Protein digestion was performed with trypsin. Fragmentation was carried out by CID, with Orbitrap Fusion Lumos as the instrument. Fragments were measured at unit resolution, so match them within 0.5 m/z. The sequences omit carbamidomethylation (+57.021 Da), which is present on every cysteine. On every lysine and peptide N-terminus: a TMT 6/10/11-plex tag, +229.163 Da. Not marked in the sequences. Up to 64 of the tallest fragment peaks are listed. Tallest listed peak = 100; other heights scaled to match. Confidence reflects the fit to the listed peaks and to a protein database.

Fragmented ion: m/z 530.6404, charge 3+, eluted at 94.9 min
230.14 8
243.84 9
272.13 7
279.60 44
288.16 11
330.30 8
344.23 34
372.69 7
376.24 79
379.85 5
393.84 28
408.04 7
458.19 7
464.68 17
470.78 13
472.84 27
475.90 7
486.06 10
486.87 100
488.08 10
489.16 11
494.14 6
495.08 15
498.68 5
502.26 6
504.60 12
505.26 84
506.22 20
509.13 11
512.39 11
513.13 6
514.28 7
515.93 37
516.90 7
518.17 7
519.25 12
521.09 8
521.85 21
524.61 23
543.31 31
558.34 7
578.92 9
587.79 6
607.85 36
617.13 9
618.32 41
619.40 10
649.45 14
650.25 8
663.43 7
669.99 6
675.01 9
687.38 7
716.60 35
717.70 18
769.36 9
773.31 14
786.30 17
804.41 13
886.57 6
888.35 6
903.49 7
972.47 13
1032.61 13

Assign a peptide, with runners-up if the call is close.
RGDEVWIEK
P(correct): 99%

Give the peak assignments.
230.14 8 unknown
243.84 9 unknown
272.13 7 unknown
279.60 44 b3^2
288.16 11 unknown
330.30 8 unknown
344.23 34 b4^2
372.69 7 unknown
376.24 79 y1
379.85 5 unknown
393.84 28 b5^2 or y4-H2O^2
408.04 7 unknown
458.19 7 unknown
464.68 17 unknown
470.78 13 unknown
472.84 27 unknown
475.90 7 unknown
486.06 10 unknown
486.87 100 b6^2
488.08 10 unknown
489.16 11 unknown
494.14 6 unknown
495.08 15 unknown
498.68 5 unknown
502.26 6 unknown
504.60 12 unknown
505.26 84 y2
506.22 20 y2+i
509.13 11 unknown
512.39 11 unknown
513.13 6 unknown
514.28 7 unknown
515.93 37 unknown
516.90 7 unknown
518.17 7 unknown
519.25 12 unknown
521.09 8 unknown
521.85 21 unknown
524.61 23 prec-H2O^3
543.31 31 b7^2
558.34 7 b3
578.92 9 unknown
587.79 6 unknown
607.85 36 b8^2
617.13 9 unknown
618.32 41 y3
619.40 10 y3+i
649.45 14 unknown
650.25 8 unknown
663.43 7 unknown
669.99 6 unknown
675.01 9 unknown
687.38 7 b4
716.60 35 unknown
717.70 18 unknown
769.36 9 b5-NH3
773.31 14 unknown
786.30 17 b5
804.41 13 y4
886.57 6 unknown
888.35 6 unknown
903.49 7 y5
972.47 13 b6
1032.61 13 y6

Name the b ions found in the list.
b3, b4, b5, b6, b7 and b8.

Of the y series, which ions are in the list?
y1, y2, y3, y4, y5 and y6.

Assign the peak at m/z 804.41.
The ion observed at m/z 804.41 is y4. It represents the last 4 residues (WIEK), charge 1+.

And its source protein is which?
Complement C1q subcomponent subunit A (C1qa, P98086), residues 211 to 219.